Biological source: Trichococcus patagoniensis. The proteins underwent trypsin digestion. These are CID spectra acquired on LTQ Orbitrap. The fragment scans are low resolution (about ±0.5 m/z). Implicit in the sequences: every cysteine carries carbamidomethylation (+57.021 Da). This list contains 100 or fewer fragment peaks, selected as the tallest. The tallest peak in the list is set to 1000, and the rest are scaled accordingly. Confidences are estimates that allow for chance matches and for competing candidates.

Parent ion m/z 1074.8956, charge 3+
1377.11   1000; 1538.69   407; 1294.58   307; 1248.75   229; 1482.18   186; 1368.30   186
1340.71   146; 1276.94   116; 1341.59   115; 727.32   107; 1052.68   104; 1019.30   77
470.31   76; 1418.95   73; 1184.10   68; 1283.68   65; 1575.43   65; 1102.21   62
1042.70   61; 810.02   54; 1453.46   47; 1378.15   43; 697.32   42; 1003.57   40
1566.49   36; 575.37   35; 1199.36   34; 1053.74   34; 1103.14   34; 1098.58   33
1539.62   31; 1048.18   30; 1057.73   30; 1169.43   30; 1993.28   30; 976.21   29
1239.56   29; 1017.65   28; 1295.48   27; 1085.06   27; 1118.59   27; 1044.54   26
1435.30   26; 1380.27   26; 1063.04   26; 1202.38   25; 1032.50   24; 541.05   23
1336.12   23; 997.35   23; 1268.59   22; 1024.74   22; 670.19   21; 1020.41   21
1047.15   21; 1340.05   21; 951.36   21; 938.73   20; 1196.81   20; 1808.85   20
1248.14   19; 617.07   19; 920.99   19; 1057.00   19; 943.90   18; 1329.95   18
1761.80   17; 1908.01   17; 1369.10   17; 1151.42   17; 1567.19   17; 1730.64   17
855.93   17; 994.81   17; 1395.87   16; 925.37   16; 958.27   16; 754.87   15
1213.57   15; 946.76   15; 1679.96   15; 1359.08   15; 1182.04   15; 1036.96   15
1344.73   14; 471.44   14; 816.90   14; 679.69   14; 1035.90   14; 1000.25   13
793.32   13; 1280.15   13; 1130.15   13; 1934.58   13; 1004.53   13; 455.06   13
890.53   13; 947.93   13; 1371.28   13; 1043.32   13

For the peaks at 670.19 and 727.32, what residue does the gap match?
The gap comes to 57.13. The residue that fits is glycine (G), residue mass 57.02.

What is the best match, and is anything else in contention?
#1 VGYLAQEPQLNKESTVFEAVYEGEAPIIK: 0.99

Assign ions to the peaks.
470.31 → y4
670.19 → y6
727.32 → y7
1019.30 → y9
1118.59 → y10
1017.65 → b18++
1052.68 → b19++
1184.10 → b21++
1248.75 → b22++
1276.94 → b23++
1377.11 → b25++
1482.18 → b27++
1538.69 → b28++
1239.56 → b22-H2O++
1368.30 → b25-H2O++
471.44 → y4 iso1
1020.41 → y9 iso1

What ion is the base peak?
Ion b25++ is the peak at m/z 1377.11: the first 25 residues (VGYLAQEPQLNKESTVFEAVYEGEA), charge 2+.

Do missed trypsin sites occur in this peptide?
The number of missed sites is 1: after K12.